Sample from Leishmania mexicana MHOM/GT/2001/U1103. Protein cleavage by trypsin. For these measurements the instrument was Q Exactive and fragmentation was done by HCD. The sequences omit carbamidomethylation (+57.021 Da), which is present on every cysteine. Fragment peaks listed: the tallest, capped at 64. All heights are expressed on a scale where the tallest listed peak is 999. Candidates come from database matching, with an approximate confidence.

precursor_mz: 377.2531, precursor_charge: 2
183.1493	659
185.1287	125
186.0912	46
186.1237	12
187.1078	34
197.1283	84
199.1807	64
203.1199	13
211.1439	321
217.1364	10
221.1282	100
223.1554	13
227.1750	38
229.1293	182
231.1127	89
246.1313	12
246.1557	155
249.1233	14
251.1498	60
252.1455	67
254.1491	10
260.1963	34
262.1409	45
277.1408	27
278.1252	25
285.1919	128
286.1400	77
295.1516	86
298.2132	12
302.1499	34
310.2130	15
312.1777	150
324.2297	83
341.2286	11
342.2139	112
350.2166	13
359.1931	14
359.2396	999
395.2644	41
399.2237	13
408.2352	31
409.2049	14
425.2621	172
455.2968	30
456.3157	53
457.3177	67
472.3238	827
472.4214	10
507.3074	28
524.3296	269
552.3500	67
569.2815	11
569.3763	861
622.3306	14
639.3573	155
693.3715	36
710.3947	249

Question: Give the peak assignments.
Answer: 183.1493 = LP-CO internal, 185.1287 = b2, 199.1807 = II-CO internal, 211.1439 = LP internal, 227.1750 = II internal, 229.1293 = y2-NH3, 246.1557 = y2, 285.1919 = y5^2, 298.2132 = IIA internal, 324.2297 = LPI internal, 341.2286 = y3-H2O, 342.2139 = y3-NH3, 359.2396 = y3, 395.2644 = b4, 455.2968 = y4-NH3, 472.3238 = y4, 552.3500 = y5-NH3, 569.3763 = y5

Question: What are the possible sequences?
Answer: ALPIIAR [98%]
Looks chimeric with: FTAVADVLHR (3+, m/z 376.88): 249.1233 = b2, 312.1777 = y2, 425.2621 = y3, 524.3296 = y4, 639.3573 = y5, 710.3947 = y6